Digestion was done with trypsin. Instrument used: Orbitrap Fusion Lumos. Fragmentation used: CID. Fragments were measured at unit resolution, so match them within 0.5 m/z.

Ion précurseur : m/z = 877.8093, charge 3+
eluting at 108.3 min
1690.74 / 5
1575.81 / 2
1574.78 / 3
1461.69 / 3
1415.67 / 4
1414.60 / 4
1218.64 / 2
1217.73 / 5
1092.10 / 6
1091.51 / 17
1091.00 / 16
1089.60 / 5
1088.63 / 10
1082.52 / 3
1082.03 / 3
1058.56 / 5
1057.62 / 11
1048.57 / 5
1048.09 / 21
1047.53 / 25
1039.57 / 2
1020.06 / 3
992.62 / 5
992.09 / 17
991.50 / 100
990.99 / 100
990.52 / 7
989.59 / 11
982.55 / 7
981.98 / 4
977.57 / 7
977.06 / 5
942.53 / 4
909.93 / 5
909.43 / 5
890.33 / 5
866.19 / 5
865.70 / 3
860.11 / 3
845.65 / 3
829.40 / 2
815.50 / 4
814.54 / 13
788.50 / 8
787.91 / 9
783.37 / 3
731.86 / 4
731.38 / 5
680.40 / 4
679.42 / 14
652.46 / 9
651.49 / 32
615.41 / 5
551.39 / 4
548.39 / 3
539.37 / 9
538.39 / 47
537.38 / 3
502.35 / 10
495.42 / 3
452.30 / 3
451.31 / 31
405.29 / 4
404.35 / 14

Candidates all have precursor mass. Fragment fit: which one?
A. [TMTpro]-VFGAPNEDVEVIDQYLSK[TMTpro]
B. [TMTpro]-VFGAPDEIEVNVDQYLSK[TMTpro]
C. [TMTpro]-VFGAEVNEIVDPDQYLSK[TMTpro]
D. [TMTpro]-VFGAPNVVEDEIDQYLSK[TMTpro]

D

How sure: very strong
Peak assignments: b15 2+ 990.99, y2 538.39, y3 651.49, y1 451.31, b16 2+ 1047.53, b17 2+ 1091.51, b4 679.42, b1 404.35, y4 814.54, y6 1057.62, b7 989.59, b8 1088.63, y2 iso1 539.37, y3 iso1 652.46, b12 2+ 787.91, b7 iso1 990.52, y6 iso1 1058.56, b11 2+ 731.38, y14 2+ 977.06, b9 1217.73, b8 iso1 1089.60, b14 2+ 909.43, b2 551.39, b4 iso1 680.40, y4 iso1 815.50, y5 942.53, b1 iso1 405.29, b15-H2O 2+ 981.98, b17-H2O 2+ 1082.03, b12 1574.78, y1 iso1 452.30, b13 2+ 845.65, b11 1461.69, b12 iso1 1575.81, b9 iso1 1218.64, y6-H2O 1039.57